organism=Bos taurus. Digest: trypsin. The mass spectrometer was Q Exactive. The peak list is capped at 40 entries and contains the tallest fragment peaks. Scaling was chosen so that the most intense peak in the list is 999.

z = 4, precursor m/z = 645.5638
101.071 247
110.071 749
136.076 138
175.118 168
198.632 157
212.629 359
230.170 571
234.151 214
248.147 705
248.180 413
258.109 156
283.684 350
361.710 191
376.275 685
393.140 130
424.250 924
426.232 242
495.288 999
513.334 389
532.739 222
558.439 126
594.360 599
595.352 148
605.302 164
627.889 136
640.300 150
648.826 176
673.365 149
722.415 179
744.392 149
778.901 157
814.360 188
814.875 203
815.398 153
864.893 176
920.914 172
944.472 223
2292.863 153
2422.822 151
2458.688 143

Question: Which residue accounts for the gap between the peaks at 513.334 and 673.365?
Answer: Gap of 160.031 observed, consistent with residue mass 160.031 for cysteine (C) with carbamidomethylation.

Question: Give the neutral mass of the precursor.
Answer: The m/z less the proton mass (1.00728), all multiplied by 4, is 2578.226 Da.

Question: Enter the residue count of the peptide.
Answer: It has 19 residues.

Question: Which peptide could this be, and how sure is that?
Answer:
* [TMT6plex]-GHAVQETDDTSHQEAAC[Carbamidomethyl]HK[TMT6plex], probability 99%

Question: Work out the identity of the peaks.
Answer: 376.275 (y1), 513.334 (y2), 673.365 (y3), 944.472 (y6), 605.302 (y8++), 648.826 (y9++), 814.360 (y12++), 864.893 (y13++), 424.250 (b2), 212.629 (b2++), 495.288 (b3), 248.147 (b3++), 594.360 (b4), 722.415 (b5), 361.710 (b5++), 426.232 (b6++), 640.300 (y9-NH3++), 258.109 (internal QE), 101.071 (imm Q), 110.071 (imm H), 230.170 (cleaved tag)

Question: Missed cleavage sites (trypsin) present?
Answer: No missed cleavages.

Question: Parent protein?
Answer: Alpha-1-antiproteinase (SERPINA1, P34955), residues 29 to 47.

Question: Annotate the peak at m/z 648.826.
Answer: m/z 648.826 is due to y9++, that is, the last 9 residues (SHQEAACHK), charge 2+.